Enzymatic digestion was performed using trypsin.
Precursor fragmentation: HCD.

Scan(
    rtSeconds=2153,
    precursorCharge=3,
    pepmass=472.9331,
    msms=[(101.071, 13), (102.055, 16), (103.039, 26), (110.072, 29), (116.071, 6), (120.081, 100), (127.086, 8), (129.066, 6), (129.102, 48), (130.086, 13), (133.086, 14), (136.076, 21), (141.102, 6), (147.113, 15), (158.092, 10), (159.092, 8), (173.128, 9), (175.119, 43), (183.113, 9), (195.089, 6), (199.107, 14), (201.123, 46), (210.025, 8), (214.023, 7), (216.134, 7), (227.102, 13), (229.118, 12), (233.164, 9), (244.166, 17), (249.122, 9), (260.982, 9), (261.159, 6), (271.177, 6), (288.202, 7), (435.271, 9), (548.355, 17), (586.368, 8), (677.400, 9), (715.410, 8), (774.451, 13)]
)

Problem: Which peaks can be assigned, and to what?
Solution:
ion	m/z
imm(F)	120.08
y1	175.12
y4	548.36
imm(E)	102.06
b2-NH3	199.11
y6	774.45
imm(Q)	101.07
y1-NH3	158.09
y3	435.27
y5	677.40
b2	216.13
y2	288.20
y2-NH3	271.18

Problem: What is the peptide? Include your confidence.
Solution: SKLDAQPELFIR
Estimated confidence: 99%
Competing matches: none in contention

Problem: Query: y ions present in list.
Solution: y1, y2, y3, y4, y5 and y6.

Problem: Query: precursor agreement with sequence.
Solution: The calculated value is m/z 472.9330, and the resulting error is +0.1 ppm.